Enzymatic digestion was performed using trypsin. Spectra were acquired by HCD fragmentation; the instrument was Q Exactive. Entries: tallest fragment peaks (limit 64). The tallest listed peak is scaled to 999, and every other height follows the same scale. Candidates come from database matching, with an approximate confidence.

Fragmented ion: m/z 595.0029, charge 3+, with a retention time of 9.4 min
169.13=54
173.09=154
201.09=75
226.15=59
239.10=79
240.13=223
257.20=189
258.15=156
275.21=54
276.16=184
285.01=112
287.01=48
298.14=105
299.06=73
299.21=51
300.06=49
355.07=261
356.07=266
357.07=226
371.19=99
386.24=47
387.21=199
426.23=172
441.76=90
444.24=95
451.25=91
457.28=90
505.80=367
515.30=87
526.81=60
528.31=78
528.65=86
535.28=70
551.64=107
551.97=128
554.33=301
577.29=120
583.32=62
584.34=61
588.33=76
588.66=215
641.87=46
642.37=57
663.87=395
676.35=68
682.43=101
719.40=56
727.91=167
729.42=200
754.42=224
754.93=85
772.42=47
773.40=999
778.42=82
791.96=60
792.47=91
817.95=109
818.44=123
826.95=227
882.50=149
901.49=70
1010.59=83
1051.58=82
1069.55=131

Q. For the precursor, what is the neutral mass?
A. From (m/z − 1.00728) × 3 we get 1781.987 Da.

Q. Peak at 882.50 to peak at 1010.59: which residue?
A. A residue mass of 128.09, that of lysine (K), matches the observed gap of 128.09.

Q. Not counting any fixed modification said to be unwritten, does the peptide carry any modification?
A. No, none to report.

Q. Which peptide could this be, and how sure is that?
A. AEKKPAEKKPVATEEK
Reliability: secure, 99%
Competing matches: none

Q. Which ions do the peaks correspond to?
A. 173.09 (a2); 201.09 (b2); 226.15 (int(KP)); 257.20 (int(KK)); 258.15 (y2-H2O); 276.16 (y2); 298.14 (int(PAE)); 386.24 (int(EKK)); 387.21 (y7++); 426.23 (int(KPAE)); 441.76 (b8++); 451.25 (y8++); 457.28 (b4); 505.80 (b9++); 515.30 (y9++); 528.31 (y14+++); 528.65 (y14+++ isotope); 554.33 (b5); 577.29 (y5); 663.87 (y12++); 676.35 (y6); 719.40 (y13-NH3++); 727.91 (y13++); 754.42 (b7); 773.40 (y7); 791.96 (y14++); 792.47 (y14++ isotope); 882.50 (b8); 901.49 (y8); 1010.59 (b9)